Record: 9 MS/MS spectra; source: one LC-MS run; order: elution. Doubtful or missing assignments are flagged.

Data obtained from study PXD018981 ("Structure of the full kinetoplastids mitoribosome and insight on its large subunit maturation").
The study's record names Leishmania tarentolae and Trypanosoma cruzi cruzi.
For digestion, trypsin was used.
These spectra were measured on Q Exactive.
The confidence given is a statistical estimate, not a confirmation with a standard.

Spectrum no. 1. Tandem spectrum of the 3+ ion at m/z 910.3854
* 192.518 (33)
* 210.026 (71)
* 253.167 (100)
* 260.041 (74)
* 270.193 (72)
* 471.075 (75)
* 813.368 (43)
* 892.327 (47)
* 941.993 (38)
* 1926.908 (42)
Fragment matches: 270.193 [b2], 813.368 [b7], 253.167 [b2-17]
First choice: IRPEDSDAWTESMEDM[Oxidation]DRSESAR (30%); IRPEDSDAWTESM[Oxidation]EDMDRSESAR (25%); none of these (45%)
The peaks do not settle the modification site.

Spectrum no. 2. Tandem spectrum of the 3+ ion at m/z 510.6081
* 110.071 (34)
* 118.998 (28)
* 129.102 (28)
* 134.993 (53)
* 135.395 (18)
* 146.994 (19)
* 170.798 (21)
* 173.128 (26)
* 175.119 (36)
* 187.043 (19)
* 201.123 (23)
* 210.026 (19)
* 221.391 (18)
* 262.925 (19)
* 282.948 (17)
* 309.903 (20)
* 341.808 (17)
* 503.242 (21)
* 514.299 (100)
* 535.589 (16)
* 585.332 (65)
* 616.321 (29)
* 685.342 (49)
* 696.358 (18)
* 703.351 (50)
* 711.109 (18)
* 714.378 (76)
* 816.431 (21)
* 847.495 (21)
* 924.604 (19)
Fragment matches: 175.119 [y1], 514.299 [y4], 585.332 [y5], 714.378 [y6], 503.242 [b5], 616.321 [b6], 703.351 [b7], 816.431 [b8], 696.358 [y6-18], 685.342 [b7-18], 173.128 [internal-LS-28], 201.123 [internal-LS]
First choice: RGMGTLSIEAPLER (99%)
Modified residues: none
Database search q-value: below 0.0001
Species: Leishmania tarentolae

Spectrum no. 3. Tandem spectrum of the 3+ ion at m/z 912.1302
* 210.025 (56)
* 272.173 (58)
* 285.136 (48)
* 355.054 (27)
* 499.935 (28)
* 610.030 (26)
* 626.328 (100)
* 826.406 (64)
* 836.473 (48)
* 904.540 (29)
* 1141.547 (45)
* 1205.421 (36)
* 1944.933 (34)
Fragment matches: 272.173 [y2], 626.328 [y6], 826.406 [y8], 1141.547 [y11], 285.136 [b2], 836.473 [b7]
First choice: FHPIEVLPTAASASTADSIAEGPEAPR (60%); none of these (40%)

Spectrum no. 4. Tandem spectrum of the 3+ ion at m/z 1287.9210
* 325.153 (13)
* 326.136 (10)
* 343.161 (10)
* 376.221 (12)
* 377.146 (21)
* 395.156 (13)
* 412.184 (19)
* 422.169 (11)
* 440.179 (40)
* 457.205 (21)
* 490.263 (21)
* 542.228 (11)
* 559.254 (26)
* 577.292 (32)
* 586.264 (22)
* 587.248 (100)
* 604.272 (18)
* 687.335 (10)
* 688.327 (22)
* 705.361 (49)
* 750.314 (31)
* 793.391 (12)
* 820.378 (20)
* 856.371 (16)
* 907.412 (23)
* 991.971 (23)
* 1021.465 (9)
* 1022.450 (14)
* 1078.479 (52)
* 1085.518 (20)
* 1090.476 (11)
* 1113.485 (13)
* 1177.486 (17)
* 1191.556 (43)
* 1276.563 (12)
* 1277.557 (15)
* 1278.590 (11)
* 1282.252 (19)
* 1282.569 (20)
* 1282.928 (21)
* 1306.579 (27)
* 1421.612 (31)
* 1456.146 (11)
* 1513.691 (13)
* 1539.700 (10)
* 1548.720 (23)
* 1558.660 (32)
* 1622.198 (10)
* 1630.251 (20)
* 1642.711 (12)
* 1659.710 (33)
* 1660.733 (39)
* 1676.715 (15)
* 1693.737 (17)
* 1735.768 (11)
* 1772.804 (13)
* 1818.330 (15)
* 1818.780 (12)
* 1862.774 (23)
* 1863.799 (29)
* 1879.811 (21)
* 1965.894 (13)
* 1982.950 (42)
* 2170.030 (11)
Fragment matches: 376.221 [y3], 490.263 [y4], 577.292 [y5], 705.361 [y6], 820.378 [y7], 907.412 [y8], 1021.465 [y9], 1078.479 [y10], 1191.556 [y11], 1306.579 [y12], 1421.612 [y13], 1558.660 [y14], 1659.710 [y15], 1772.804 [y16], 1982.950 [y18], 991.971 [y18(2+)], 343.161 [b3], 457.205 [b4], 604.272 [b5], 1693.737 [b14], 1879.811 [b15], 1278.590 [b21(2+)], 687.335 [y6-18], 688.327 [y6-17], 1642.711 [y15-17], 1965.894 [y18-17], 1539.700 [y27-17(2+)], 325.153 [b3-18], 326.136 [b3-17], 440.179 [b4-17], 586.264 [b5-18], 587.248 [b5-17], 750.314 [b6-17], 1177.486 [b10-17], 1676.715 [b14-17], 1862.774 [b15-17], 1282.252 [precursor-17(3+)], 377.146 [internal-DNF]
First choice: QVDNFYANNQYQHAWPLLTHDDLGNSDQSNQTK (99%)
Modified residues: none
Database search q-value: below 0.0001
Species: Leishmania tarentolae

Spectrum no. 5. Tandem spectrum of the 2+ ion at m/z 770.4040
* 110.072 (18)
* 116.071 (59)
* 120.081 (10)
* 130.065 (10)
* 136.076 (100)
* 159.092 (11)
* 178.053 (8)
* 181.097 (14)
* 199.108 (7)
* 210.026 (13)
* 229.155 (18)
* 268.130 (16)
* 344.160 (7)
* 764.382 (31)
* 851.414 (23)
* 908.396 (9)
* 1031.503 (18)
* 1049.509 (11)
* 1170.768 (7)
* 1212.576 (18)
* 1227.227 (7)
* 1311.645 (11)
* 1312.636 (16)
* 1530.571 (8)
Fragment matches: 116.071 [y1], 229.155 [y2], 764.382 [b7], 851.414 [b8], 1049.509 [b10], 1212.576 [b11], 1311.645 [b12], 1031.503 [b10-18], 181.097 [internal-PT-18], 199.108 [internal-PT], 110.072 [immonium H], 136.076 [immonium Y], 159.092 [immonium W]
First choice: HAANAWISPTYVLP (90%)
Modified residues: none
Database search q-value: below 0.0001
Species: Leishmania tarentolae

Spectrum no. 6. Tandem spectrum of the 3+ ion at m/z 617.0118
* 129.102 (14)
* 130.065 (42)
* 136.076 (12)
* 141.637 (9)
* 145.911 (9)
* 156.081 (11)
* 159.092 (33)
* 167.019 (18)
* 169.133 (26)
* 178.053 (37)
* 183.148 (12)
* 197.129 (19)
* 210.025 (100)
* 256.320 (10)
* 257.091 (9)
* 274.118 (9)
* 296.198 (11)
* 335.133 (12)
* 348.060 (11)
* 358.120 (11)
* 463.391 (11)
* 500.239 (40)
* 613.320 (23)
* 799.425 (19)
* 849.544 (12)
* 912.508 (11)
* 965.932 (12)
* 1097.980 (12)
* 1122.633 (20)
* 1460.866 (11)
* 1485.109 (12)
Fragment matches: 500.239 [y4], 613.320 [y5], 799.425 [y7], 912.508 [y8], 1122.633 [y10], 274.118 [b2], 296.198 [internal-PVV], 159.092 [immonium W]
First choice: WSPVVSAPLLSVIGMHR (90%)
Modified residues: none
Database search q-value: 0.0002
Species: Leishmania tarentolae

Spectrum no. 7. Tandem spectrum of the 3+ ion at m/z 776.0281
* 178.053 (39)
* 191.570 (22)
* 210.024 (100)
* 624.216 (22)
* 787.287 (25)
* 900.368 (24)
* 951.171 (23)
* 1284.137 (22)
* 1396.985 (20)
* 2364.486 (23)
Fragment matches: 624.216 [y4], 787.287 [y5], 900.368 [y6]
First choice: DSVQSVLSPDLGEVLYC[Carbamidomethyl]C[Carbamidomethyl]ER (60%); none of these (40%)

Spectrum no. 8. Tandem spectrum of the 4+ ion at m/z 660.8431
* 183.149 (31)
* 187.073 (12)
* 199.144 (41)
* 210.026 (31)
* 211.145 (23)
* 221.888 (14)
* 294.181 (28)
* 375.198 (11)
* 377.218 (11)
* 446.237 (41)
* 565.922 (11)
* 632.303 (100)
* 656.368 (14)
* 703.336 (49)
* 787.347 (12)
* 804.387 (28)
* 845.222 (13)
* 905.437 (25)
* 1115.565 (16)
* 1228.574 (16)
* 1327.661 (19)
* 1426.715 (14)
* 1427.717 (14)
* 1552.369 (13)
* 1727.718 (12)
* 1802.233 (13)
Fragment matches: 375.198 [y3], 446.237 [y4], 632.303 [y6], 703.336 [y7], 804.387 [y8], 905.437 [y9], 1115.565 [y11], 199.144 [b2], 1426.715 [b13], 787.347 [y8-17], 183.149 [internal-PL-28], 187.073 [internal-GE], 211.145 [internal-PL], 1427.717 [b13 isotope]
First choice: VVDGWDVVKAIEDVPLTTAGEAAER (90%)
Modified residues: none
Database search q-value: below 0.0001
Species: Leishmania tarentolae

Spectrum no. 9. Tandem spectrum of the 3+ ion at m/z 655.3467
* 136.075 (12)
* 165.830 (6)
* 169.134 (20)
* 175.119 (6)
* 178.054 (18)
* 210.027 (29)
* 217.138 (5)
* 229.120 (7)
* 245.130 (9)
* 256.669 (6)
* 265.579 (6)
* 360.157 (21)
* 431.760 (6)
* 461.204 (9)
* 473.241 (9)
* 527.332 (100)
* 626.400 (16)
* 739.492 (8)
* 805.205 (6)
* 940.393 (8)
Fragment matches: 175.119 [y1], 527.332 [y5], 626.400 [y6], 739.492 [y7], 245.130 [b2], 360.157 [b3], 473.241 [b4], 217.138 [a2], 229.120 [internal-DL], 461.204 [internal-TPFD], 136.075 [immonium Y]
First choice: LMDLYETPFDIVPVGVR (90%)
Modified residues: none
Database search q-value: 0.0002
Species: Leishmania tarentolae